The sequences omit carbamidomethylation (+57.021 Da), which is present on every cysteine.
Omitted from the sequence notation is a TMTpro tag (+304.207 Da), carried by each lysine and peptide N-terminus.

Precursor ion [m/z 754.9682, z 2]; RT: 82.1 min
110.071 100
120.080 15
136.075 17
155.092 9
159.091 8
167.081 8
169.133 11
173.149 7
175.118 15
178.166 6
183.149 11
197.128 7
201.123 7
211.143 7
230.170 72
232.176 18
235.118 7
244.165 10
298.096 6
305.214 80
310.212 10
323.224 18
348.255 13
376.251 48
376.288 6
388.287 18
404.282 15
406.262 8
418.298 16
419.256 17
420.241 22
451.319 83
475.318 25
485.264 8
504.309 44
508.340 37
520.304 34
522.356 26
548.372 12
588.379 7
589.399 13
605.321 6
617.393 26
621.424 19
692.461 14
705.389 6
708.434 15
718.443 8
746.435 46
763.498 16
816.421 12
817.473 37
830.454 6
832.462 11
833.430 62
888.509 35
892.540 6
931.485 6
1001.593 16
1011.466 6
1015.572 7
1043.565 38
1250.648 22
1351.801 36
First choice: AQLEAALGK [99%]
Elemental formula: C55[13C]14H119N13[15N]4O19
Precursor mass error: -0.1 ppm
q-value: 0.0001
Precursor neutral mass: 1507.922 Da
Assigned peaks: 451.319 y1 | 508.340 y2 | 621.424 y3 | 692.461 y4 | 763.498 y5 | 892.540 y6 | 376.251 b1 | 504.309 b2 | 617.393 b3 | 746.435 b4 | 817.473 b5 | 888.509 b6 | 1001.593 b7 | 348.255 a1 | 589.399 a3 | 718.443 a4 | 305.214 tag ion

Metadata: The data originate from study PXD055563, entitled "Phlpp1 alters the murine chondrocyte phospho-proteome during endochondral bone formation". Sample: Mus musculus. Sample conditions: material: chondrocytes; extract: total protein (unenriched); fraction: 10. The protein sample was treated with trypsin for digestion. For these measurements the instrument was Orbitrap Fusion Lumos.